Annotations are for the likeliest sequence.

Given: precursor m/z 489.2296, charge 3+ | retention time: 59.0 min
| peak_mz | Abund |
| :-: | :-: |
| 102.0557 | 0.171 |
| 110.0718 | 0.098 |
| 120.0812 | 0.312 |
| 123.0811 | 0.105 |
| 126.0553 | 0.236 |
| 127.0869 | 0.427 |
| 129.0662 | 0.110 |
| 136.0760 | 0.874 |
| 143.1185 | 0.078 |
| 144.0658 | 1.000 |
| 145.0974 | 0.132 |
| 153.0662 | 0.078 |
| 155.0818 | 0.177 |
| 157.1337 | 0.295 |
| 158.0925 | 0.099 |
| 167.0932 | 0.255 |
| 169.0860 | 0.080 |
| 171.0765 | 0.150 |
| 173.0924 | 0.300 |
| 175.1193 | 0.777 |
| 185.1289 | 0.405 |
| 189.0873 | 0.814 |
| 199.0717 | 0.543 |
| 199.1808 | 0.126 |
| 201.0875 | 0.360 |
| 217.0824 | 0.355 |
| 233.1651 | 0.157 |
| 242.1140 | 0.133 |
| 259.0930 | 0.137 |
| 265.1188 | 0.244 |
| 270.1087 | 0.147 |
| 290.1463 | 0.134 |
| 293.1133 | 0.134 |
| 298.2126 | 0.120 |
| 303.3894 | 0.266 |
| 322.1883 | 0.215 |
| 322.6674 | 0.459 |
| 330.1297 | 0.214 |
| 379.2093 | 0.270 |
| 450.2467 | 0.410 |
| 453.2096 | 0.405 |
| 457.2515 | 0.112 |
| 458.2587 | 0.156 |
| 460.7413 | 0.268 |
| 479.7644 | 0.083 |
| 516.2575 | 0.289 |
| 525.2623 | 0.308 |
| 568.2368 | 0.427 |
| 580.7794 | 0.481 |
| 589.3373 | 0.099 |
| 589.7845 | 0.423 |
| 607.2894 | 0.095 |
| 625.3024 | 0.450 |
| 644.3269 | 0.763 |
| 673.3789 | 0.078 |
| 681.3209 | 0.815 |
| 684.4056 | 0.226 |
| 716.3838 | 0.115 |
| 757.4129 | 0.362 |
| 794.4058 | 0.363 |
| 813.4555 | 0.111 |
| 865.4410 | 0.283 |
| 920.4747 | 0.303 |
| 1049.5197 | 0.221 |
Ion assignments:
136.0760  imm(Y)
189.0873  a2
175.1193  y1
644.3269  y4
199.0717  b2-H2O
580.7794  y8-H2O 2+
322.6674  y4 2+
625.3024  y9 2+
589.7845  y8 2+
450.2467  y3
757.4129  y5
201.0875  internal AE
217.0824  b2
120.0812  imm(F)
525.2623  y7 2+
920.4747  y6
173.0924  internal TA
516.2575  y7-H2O 2+
379.2093  y5 2+
460.7413  y6 2+
265.1188  internal EY-CO
1049.5197  y7
322.1883  y2
330.1297  internal AEE
155.0818  internal TA-H2O
102.0557  imm(E)
270.1087  b3-H2O
259.0930  internal EE
293.1133  internal EY
145.0974  internal TA-CO
158.0925  y1-NH3
110.0718  imm(H)
Shortlist: {"DTAEEYLH[+57.0215]QFR": "90%"}
Elemental formula: C64H92N18O22
Calculated mass: 1464.6634 Da
Error: +2.5 ppm
Matched intensity: 60%
Bonds covered: 9 of 10

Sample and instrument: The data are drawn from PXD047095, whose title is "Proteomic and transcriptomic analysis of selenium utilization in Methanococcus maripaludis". Sample origin: Methanococcus maripaludis. The study asks which genes and proteins of the methanogenic archaeon Methanococcus maripaludis respond to selenium supply. Five replicate cultures grown with selenite (culture 0) were serially passaged eight times in selenium-free medium (cultures 1 to 8), and the proteome and transcriptome of selenium-adequate and selenium-depleted cells were compared. Selenium sources and putative transporter mutants were further tested with a reporter strain. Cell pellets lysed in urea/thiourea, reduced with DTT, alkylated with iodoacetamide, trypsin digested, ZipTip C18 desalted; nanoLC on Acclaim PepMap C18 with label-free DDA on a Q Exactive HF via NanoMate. The sample: strain: JJ (DSM 2067); genome: CP026606; material: cells; medium: McSe medium. The protease used was trypsin. The fragmentation method was HCD.